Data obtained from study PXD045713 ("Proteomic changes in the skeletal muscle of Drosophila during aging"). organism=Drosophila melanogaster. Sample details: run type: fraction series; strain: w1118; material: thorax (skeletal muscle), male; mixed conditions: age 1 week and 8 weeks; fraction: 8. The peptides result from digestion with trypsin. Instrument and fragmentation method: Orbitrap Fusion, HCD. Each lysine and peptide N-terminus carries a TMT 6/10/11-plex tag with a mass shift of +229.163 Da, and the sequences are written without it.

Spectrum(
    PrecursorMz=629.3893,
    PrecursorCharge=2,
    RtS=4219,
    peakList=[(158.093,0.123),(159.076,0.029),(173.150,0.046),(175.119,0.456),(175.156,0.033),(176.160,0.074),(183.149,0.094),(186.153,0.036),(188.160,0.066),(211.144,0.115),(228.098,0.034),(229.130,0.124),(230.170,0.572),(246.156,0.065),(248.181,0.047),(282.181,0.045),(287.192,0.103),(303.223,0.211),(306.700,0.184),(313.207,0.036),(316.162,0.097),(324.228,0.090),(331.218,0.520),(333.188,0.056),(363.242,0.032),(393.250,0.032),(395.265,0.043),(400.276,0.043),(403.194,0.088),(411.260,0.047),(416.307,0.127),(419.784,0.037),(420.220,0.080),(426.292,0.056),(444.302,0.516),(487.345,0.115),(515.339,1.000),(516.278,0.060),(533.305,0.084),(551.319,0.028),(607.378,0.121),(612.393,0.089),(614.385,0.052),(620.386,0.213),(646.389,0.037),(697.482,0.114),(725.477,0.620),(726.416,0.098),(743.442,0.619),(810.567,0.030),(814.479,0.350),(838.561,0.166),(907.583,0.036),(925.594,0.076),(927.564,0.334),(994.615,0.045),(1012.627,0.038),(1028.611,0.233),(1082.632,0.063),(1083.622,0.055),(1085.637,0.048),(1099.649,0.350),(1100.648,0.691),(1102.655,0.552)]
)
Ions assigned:
y1 +R 175.119
y2 +A 246.156
y3 +S 333.188
y4 +S 420.220
y5 +L 533.305
y6 +I 646.389
y7 +P 743.442
y8 +A 814.479
y9 +L 927.564
b1 +T 331.218
b2 +L 444.302
b3 +A 515.339
b4 +P 612.393
b5 +I 725.477
b6 +L 838.561
b7 +S 925.594
b8 +S 1012.627
y1-NH3 158.093
y2-NH3 229.130
y3-NH3 316.162
y4-NH3 403.194
y5-NH3 516.278
y7-NH3 726.416
b2-H2O 426.292
b7-H2O 907.583
b8-H2O 994.615
a1 303.223
a2 416.307
a3 487.345
a5 697.482
a6 810.567
prec-H2O++ 620.386
int. SA 159.076
int. PI-CO 183.149
int. PI 211.144
int. LAP 282.181
int. PIL 324.228
int. LAPI 395.265
int. PILS 411.260
tag ion 230.170
Putative peptide: TLAPILSSAR, near certain, 99%
Mods: only the fixed ones
Calculated mass: 1256.7655 Da
Intensity explained: 72%
Bond coverage: 9 of 9
Order not fixed by the main ion series: none